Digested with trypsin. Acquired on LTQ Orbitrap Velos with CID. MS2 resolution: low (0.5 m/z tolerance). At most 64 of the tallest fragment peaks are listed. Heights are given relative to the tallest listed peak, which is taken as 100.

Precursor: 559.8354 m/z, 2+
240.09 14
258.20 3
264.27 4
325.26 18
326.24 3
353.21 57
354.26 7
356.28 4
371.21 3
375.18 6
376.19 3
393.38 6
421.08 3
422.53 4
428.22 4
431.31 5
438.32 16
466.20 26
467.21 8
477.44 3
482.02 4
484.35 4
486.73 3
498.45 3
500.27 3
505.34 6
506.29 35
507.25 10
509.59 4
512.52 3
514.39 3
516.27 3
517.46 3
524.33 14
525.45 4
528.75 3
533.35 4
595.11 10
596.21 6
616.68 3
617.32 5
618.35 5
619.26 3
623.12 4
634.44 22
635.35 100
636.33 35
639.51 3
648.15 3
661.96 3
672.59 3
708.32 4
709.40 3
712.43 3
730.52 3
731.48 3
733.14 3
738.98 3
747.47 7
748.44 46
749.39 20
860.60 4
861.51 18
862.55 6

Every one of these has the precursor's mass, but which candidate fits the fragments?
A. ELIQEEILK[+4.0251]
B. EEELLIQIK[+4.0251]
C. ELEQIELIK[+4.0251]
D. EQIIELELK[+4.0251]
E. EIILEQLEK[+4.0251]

(D)
Matches among the b and y ions: 6 for A, 5 for B, 6 for C, 11 for D and 4 for E.

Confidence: very high
Ion assignments:
m/z 240.09: b2-H2O
m/z 258.20: b2
m/z 264.27: y2
m/z 353.21: b3-H2O
m/z 371.21: b3
m/z 466.20: b4-H2O
m/z 484.35: b4
m/z 506.29: y4
m/z 507.25: y4 13C
m/z 617.32: y5-H2O
m/z 635.35: y5
m/z 636.33: y5 13C
m/z 708.32: b6-H2O
m/z 730.52: y6-H2O
m/z 748.44: y6
m/z 749.39: y6 13C
m/z 861.51: y7
m/z 862.55: y7 13C